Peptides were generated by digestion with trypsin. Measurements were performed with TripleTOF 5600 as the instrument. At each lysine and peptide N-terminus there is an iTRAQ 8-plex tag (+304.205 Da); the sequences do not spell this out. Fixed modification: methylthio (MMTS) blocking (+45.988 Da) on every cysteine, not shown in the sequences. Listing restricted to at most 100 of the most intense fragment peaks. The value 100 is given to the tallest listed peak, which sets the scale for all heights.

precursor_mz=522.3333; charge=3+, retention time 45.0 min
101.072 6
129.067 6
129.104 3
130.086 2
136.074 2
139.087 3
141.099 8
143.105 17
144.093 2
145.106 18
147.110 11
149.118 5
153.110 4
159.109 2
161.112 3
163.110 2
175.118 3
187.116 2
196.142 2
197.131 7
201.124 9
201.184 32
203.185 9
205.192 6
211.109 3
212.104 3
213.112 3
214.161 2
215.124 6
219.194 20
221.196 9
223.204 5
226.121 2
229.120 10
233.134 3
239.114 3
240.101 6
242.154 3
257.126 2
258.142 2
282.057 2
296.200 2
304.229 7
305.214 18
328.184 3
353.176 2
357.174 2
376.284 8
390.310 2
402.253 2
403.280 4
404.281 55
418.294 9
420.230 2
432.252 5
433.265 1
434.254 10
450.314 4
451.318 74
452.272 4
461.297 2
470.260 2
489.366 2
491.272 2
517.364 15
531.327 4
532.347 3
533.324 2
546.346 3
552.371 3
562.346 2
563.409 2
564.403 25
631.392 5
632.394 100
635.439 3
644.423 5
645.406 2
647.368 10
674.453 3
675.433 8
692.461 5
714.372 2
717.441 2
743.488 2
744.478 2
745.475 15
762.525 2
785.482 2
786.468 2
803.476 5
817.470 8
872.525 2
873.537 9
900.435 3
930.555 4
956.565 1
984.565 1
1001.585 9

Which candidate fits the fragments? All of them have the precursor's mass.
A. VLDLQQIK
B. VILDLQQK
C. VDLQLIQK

A = VLDLQQIK.

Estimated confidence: almost certain
Peak annotations:
ion	m/z
imm. Q	101.072
internal-LD-CO	201.124
internal-LD	229.120
internal-QQ	257.126
tag ion	305.214
internal-DLQ	357.174
a1	376.284
y4-NH3^2	402.253
b1	404.281
y1	451.318
internal-LDLQ	470.260
a2	489.366
b2	517.364
y2	564.403
b3	632.394
y3-H2O	674.453
y3-NH3	675.433
y3	692.461
b4	745.475
b5	873.537
b6-NH3	984.565
b6	1001.585